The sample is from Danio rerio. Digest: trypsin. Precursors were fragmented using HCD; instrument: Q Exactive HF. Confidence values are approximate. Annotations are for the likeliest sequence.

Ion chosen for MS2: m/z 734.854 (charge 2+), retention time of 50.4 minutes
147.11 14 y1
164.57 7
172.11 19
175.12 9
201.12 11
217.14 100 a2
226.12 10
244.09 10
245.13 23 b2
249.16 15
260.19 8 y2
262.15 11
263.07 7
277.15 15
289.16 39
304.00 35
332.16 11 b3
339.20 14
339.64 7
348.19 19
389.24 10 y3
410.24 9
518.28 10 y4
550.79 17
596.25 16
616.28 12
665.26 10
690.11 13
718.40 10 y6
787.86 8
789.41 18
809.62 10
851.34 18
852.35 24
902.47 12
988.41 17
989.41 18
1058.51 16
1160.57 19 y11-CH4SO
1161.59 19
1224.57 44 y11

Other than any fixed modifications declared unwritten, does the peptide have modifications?
Yes, the peptide has oxidation on M6.

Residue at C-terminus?
Lysine (K)

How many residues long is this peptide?
The peptide is 13 residues long.

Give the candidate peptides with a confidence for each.
MISSNM[+15.9949]ASLEEIK 99%

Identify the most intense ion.
Identity of m/z 217.14: a2 - the first 2 residues (MI), charge 1+, minus CO.